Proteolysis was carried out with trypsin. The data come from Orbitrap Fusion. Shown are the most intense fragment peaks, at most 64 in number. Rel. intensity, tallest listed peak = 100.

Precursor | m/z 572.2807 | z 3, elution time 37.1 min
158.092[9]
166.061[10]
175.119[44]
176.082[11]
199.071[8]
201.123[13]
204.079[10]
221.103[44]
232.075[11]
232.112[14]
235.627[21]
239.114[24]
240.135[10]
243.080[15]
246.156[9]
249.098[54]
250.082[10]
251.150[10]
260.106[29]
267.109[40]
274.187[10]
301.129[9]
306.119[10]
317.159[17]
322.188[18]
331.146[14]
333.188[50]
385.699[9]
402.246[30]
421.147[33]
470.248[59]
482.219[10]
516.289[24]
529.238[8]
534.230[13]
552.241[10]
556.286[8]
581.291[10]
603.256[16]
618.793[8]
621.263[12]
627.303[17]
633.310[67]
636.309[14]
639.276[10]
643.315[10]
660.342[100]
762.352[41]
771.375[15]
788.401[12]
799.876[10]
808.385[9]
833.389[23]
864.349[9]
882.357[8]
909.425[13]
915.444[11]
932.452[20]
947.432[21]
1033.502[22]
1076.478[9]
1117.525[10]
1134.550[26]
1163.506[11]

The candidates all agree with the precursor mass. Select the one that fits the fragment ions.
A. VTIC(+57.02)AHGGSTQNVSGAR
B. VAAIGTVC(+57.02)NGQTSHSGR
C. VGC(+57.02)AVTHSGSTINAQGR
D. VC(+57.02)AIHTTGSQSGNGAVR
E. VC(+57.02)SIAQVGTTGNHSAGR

Option: D; peptide: VC(+57.02)AIHTTGSQSGNGAVR. Matched b and y fragment ions: 5 for A, 3 for B, 3 for C, 14 for D and 3 for E.

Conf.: 99%
Fragment ions:
- y1-NH3, 158.092
- y1, 175.119
- internal-C(+57.02)A-CO, 204.079
- internal-HT-H2O, 221.103
- internal-C(+57.02)A, 232.075
- a2, 232.112
- internal-HT, 239.114
- internal-IH, 251.150
- b2, 260.106
- y2, 274.187
- internal-AIH, 322.188
- b3, 331.146
- y8-H2O++, 385.699
- y4, 402.246
- internal-C(+57.02)AIH, 482.219
- y5, 516.289
- y6-NH3, 556.286
- b5, 581.291
- y13-H2O++, 627.303
- y13++, 636.309
- y7-NH3, 643.315
- y7, 660.342
- b16-NH3++, 762.352
- y8-NH3, 771.375
- y8, 788.401
- y16-NH3++, 799.876
- y16++, 808.385
- b9-H2O, 909.425
- y10, 932.452
- y11, 1033.502
- y12-NH3, 1117.525
- y12, 1134.550
Probably mixed in: EHGDLSENAEYHSAR [z=3] - y2 246.156, b2 267.109, y3 333.188, y4 470.248, b5 552.241, y5 633.310, b6 639.276, y7 833.389, b8 882.357, y8 947.432, y9 1076.478, y10 1163.506